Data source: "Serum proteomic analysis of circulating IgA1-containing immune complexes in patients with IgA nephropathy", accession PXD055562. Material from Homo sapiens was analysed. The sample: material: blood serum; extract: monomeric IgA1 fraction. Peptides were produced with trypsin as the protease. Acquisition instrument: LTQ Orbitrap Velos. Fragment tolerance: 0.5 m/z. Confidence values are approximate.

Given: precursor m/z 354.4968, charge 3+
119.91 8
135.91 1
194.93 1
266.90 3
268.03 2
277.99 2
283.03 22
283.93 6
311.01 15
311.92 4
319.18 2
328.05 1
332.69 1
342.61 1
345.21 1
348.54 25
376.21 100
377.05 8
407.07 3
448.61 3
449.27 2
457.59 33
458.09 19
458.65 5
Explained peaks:
  277.99 y2
  407.07 y3
  376.21 y6 2+
  457.59 y7 2+
  311.01 b2
  448.61 y7-H2O 2+
  283.03 a2
  348.54 precursor-H2O 3+
  119.91 immonium F
Peptide: FYSEKECR
Posterior probability: 0.99
PTMs: none; Calculated mass: 1060.4648 Da; Intensity explained: 79%; Bonds covered: 4 of 7; Source protein: Protein AMBP (AMBP, P02760); Precursor neutral mass: 1060.469 Da; Residues whose order the peaks leave open: S3-K5, C7-R8